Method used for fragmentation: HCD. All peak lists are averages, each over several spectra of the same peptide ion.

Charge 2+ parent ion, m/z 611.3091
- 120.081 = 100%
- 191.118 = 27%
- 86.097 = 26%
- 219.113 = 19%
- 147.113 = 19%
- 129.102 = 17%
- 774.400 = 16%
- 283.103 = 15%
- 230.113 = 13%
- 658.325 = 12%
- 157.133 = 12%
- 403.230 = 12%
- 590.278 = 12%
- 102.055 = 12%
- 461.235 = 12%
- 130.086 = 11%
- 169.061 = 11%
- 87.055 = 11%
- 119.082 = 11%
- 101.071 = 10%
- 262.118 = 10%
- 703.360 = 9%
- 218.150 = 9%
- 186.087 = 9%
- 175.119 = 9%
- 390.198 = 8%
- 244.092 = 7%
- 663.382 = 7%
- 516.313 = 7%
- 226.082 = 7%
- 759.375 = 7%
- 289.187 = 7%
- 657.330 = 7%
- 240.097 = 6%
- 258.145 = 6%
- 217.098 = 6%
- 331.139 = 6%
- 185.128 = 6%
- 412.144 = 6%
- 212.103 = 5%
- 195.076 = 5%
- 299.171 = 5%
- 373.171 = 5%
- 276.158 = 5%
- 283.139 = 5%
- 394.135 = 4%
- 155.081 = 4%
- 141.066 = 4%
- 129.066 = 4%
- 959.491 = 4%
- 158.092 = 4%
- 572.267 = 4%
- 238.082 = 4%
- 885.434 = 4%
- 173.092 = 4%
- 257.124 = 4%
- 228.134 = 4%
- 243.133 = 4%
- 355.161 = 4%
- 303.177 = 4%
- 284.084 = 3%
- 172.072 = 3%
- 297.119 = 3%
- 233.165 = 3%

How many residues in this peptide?
11 residues long.

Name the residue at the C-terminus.
Residue: lysine (K).

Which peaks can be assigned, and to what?
147.113  y_1 +K
276.158  y_2 +E
390.198  y_3 +N
461.235  y_4 +A
590.278  y_5 +E
703.360  y_6 +I
774.400  y_7 +A
219.113  b_2 +FA
129.102  y_1-H2O
130.086  y_1-NH3
258.145  y_2-H2O
373.171  y_3-NH3
572.267  y_5-H2O
885.434  y_8-NH3
191.118  a_2
155.081  int. AT-H2O
157.133  int. AI-CO
158.092  int. AN-CO
173.092  int. AT
185.128  int. AI
186.087  int. AN
212.103  int. TQ-H2O
226.082  int. NE-H2O
230.113  int. TQ
243.133  int. IE
244.092  int. NE
86.097  Imm-L/I
87.055  Imm-N
101.071  Imm-Q
102.055  Imm-E
120.081  Imm-F

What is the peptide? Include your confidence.
FATQAIEANEK - 0.99

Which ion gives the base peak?
The ion Imm-F accounts for m/z 120.081: the immonium ion of phenylalanine.

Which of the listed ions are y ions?
y1, y2, y3, y4, y5, y6 and y7.